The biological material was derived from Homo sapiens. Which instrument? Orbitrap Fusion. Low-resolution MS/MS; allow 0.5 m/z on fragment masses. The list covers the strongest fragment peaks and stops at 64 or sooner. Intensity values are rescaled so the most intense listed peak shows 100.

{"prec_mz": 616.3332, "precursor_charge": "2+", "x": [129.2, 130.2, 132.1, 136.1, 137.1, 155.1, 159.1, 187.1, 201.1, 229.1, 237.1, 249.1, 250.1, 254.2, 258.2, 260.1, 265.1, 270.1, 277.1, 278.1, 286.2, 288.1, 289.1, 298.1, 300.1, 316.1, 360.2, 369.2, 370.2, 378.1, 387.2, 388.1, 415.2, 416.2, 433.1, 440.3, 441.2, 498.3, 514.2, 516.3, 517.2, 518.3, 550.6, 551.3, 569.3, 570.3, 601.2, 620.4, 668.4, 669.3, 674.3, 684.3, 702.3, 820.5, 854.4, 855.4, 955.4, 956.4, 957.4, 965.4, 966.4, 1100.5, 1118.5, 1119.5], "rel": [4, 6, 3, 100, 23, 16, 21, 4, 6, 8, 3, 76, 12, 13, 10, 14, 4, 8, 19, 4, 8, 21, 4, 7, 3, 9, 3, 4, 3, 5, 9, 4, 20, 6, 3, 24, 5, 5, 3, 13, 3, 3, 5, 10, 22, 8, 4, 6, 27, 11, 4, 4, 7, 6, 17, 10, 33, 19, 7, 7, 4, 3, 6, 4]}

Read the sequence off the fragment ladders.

Charge 2+ and m/z 616.3332 put the neutral mass of the precursor at 1230.652 Da.

From a start of water plus a proton (19.018), the y ions read from the C-terminal end:
y ion 155.1: +136.1 = a gap of unknown composition
y ion 254.2: +99.1 = V
y ion 440.3: +186.1 = W
y ion 569.3: +129.0 = E
y ion 668.4: +99.1 = V
y ion 854.4: +186.0 = W
y ion 955.4: +101.0 = T
y ion 1118.5: +163.1 = Y
Beyond the last y ion, up to the whole peptide (MH+): 113.2 = L/I

For the b series, read from the N-terminus and start from a proton (1.007):
b2 277.1: +276.1 = a gap that may be E + F, or E + M(+15.99), or L/I + Y (this step gives no order)
b3 378.1: +101.0 = T

What the steps support is LYTWVEWV[gap 136.1]; they leave the rest open. Any L could be I.

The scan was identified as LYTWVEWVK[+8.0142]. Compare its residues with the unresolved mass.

K[+8.0142] accounts for the 136.1 gap (calc. 136.109).
The peptide's calculated mass is 1230.653 Da.

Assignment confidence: very high
Assigned peaks:
- immonium Y, 136.1
- y(1), 155.1
- immonium W, 159.1
- y(2)-NH3, 237.1
- a(2), 249.1
- y(2), 254.2
- b(2)-NH3, 260.1
- b(2), 277.1
- b(3)-H2O, 360.2
- b(3), 378.1
- y(3), 440.3
- y(3) isotope, 441.2
- y(4)-H2O, 551.3
- y(4), 569.3
- y(4) isotope, 570.3
- y(5), 668.4
- y(5) isotope, 669.3
- y(6), 854.4
- y(6) isotope, 855.4
- y(7), 955.4
- y(7) isotope, 956.4
- y(8)-H2O, 1100.5
- y(8), 1118.5
- y(8) isotope, 1119.5